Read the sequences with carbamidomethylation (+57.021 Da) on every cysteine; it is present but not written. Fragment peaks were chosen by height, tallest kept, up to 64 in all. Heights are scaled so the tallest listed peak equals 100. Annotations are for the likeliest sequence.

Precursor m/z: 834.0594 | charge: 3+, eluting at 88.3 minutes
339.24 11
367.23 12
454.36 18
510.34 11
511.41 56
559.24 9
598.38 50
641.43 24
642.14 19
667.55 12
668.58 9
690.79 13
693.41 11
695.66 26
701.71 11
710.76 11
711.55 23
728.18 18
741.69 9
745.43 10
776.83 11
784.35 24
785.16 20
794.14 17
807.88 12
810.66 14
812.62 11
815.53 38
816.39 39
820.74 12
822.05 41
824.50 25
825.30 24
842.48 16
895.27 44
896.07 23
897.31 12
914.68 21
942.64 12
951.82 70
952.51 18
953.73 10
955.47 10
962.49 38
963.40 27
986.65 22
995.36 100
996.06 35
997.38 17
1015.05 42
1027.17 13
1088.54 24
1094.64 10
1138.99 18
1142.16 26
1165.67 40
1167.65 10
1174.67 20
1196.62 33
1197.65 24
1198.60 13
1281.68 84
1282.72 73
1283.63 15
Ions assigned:
y4: 454.36
y5: 511.41
b6: 559.24
y6: 598.38
b15^2+ or y7-H2O: 693.41
y7: 711.55
y15^2+: 794.14
b9: 815.53
y8-H2O: 824.50
y8: 842.48
b18^2+: 895.27
b10: 914.68
b19^2+: 951.82
y9: 955.47
b20-H2O^2+: 986.65
b20^2+: 995.36
b21-H2O^2+: 1015.05
b22^2+: 1088.54
b23^2+: 1138.99
b24-H2O^2+: 1165.67
b24^2+: 1174.67
Top hit: AEGSDVANAVLDGADCIMLSGETAK(+6) (prob. 90%)
Chemical formula: C95[13C]6H168N28O41S2 | Theoretical neutral mass: 2499.1564 Da | Precursor error: -0.0 ppm | Bonds covered: 12 of 24 | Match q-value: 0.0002 | Taxon: Mus musculus | Precursor neutral mass: 2499.156 Da

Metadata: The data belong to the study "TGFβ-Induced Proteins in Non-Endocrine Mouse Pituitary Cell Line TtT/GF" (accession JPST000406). Derived from Mus musculus. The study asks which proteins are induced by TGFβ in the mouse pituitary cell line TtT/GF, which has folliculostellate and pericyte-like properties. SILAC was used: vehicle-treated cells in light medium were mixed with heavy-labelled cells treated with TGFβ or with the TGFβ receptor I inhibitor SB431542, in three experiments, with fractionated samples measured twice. Recorded for this sample: strain: TtT/GF; material: cultured cells; silac mix: vehicle (light) and SB431542 TGFβ receptor I inhibitor (heavy); fraction: fraction 4. Proteins were digested with trypsin. Spectra were acquired on LTQ Orbitrap. The fragment scans are low resolution (about ±0.5 m/z).